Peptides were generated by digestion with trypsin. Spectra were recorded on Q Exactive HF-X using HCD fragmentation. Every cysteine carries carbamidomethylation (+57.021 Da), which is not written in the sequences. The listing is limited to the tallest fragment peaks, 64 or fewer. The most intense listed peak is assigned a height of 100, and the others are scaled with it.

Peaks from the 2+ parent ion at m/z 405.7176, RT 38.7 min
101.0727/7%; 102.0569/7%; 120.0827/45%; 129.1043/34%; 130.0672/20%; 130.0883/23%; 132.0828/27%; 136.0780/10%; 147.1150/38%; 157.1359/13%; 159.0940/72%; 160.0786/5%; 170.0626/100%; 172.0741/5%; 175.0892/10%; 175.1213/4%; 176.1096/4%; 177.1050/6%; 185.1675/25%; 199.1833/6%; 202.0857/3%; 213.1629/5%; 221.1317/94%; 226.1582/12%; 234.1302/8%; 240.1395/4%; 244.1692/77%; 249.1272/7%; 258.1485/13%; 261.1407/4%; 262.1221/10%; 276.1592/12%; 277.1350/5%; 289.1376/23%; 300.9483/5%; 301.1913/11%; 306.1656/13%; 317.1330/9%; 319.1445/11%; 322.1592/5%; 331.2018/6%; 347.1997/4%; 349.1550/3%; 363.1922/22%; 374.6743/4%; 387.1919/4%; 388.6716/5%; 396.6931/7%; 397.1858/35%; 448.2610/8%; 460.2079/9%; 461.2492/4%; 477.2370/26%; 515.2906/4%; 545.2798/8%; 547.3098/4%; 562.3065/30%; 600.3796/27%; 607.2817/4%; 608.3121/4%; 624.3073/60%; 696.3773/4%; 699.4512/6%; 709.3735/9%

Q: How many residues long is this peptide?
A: 7 residues in total.

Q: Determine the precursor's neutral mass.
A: The value is 809.421 Da, the product of (m/z − 1.00728) and 2.

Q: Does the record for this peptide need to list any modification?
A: None.

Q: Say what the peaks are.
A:
120.0827 → imm F
129.1043 → y1-H2O+
130.0883 → y1-NH3+
147.1150 → y1+
221.1317 → a2+
226.1582 → y2-H2O+
244.1692 → y2+
249.1272 → b2+
319.1445 → internal FNG
448.2610 → y4+
545.2798 → y5-NH3+
562.3065 → y5+
709.3735 → y6+

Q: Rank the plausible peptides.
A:
- TFNGFPK	almost certain

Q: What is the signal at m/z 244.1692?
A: That's y2+ at m/z 244.1692, in other words the last 2 residues (PK), charge 1+.

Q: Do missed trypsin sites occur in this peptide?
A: None present.

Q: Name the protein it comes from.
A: UPF0637 protein CNY62_02315 (CNY62_02315, A0A1D2LTP5, Brochothrix thermosphacta), residues 2 to 8 (other genes whose proteins hold it: 1).

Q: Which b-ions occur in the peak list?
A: b2.